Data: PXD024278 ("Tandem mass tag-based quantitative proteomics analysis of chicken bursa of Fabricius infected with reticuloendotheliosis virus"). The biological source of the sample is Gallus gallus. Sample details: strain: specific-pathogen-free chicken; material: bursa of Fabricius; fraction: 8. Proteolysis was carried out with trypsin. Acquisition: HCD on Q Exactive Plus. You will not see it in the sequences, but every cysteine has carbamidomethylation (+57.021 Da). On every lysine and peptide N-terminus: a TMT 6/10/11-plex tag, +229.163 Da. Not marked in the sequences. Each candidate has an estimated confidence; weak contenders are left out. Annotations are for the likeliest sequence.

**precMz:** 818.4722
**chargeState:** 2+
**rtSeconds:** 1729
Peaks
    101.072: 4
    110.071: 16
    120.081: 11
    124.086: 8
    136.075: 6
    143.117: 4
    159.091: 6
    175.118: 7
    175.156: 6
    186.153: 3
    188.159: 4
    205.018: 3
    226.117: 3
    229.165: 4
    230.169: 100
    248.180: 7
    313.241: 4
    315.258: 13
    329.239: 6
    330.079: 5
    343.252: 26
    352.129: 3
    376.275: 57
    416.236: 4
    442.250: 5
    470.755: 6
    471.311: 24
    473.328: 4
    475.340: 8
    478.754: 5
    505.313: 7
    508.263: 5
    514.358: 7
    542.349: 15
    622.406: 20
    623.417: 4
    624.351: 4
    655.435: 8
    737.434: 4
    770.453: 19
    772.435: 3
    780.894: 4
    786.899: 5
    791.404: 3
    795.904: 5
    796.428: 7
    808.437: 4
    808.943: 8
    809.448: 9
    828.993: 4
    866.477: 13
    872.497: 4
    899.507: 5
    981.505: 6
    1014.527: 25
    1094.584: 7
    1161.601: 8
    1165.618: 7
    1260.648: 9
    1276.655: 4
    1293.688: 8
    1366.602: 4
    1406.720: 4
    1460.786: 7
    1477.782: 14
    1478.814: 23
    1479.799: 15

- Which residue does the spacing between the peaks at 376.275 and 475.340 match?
  The residue matching the gap of 99.065 is valine (V), residue mass 99.068.

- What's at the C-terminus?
  Lysine, written K.

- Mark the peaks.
  376.275 y1; 475.340 y2; 622.406 y3; 737.434 y4; 866.477 y5; 981.505 y6; 1094.584 y7; 1165.618 y8; 1293.688 y9; 343.252 b1; 471.311 b2; 542.349 b3; 655.435 b4; 770.453 b5; 899.507 b6; 1014.527 b7; 1161.601 b8; 1260.648 b9; 1276.655 y9-17; 315.258 a1; 514.358 a3; 101.072 imm(Q); 120.081 imm(F); 230.169 cleaved tag

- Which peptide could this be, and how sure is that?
  LQALDEDFVK [99%]

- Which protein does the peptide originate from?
  Hyaluronan mediated motility receptor (HMMR, A0A8V0YBZ2), residues 116 to 125.

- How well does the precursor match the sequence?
  The computed m/z is 818.4715; the error is therefore +0.8 ppm.

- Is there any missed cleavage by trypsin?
  There are none.

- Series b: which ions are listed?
  b1, b2, b3, b4, b5, b6, b7, b8 and b9.